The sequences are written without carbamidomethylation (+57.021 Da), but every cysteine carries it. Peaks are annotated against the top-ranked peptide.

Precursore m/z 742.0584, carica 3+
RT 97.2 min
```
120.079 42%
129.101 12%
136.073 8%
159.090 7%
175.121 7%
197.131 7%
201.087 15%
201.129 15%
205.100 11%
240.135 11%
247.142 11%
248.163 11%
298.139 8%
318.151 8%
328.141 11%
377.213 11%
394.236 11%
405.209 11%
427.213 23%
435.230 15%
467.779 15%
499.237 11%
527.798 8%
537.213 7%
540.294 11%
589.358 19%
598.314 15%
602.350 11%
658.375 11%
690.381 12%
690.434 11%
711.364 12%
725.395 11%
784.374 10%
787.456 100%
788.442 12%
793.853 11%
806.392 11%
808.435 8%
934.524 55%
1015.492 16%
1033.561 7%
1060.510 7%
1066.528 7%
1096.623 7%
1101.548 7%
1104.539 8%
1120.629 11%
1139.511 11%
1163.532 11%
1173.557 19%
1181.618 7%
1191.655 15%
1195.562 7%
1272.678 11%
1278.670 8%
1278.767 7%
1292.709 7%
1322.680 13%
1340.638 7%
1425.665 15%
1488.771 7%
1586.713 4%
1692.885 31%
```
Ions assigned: 248.163 y2 +TK | 589.358 y5 +EVI | 787.456 y7 +PT | 394.236 y7++ | 934.524 y8 +F | 1120.629 y10 +SV | 1191.655 y11 +A | 1278.670 y12 +S | 405.209 b4 | 1104.539 b10 | 129.101 y1-H2O | 240.135 b3-H2O | 1015.492 b9-H2O | 1173.557 b11-H2O | 120.079 immonium F | 159.090 immonium W
Likeliest peptide: LSGFIQNWSASVFPTEVITK
Chance of being right: 45%
Other possibilities: LSGFLQNWSASVFPTEVITK, probability 45%
Observed mass: 2223.153 Da

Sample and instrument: The sample was taken from Cyprinus carpio. Sample conditions: material: skin mucus; treatment: non-exposed control; group: non-exposed control. The proteins were cleaved with trypsin. Instrument used: TripleTOF 5600.